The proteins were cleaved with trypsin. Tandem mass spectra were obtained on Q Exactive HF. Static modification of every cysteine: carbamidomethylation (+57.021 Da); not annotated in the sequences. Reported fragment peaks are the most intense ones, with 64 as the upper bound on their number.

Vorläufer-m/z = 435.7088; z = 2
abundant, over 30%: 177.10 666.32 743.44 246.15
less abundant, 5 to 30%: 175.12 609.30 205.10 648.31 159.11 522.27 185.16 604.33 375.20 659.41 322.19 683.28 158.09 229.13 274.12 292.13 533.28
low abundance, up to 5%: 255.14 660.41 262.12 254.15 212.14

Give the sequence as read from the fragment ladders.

In neutral form, the 2+ precursor at m/z 435.7088 has a mass of 869.403 Da.

y series read C-terminus first; origin at water plus a proton (19.018):
y1 175.12: +156.10 = R
y2 246.15: +71.03 = A
y3 375.20: +129.05 = E
y4 522.27: +147.07 = F
y5 609.30: +87.03 = S
y6 666.32: +57.02 = G
Last y -> MH+ (whole peptide): 204.09 = a gap that fits F + G (order open)

b-ion ladder, read starting at the N-terminus, from a single proton (1.007):
b2 205.10: +204.09 = a gap that fits F + G (order open)
b3 262.12: +57.02 = G

That gives [204.09]GSFEAR; these steps do not settle the rest.

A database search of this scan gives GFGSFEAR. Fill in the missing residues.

204.09: GF, 204.090 by calculation
Whole peptide: calculated 869.403 Da, measured 869.403.

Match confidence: almost certain
Assignments: y1-NH3 158.09; y1 175.12; a2 177.10; b2 205.10; y2-NH3 229.13; y2 246.15; b3 262.12; internal FGS-H2O 274.12; internal FGS 292.13; y3 375.20; y4 522.27; y5 609.30; y6-H2O 648.31; y6 666.32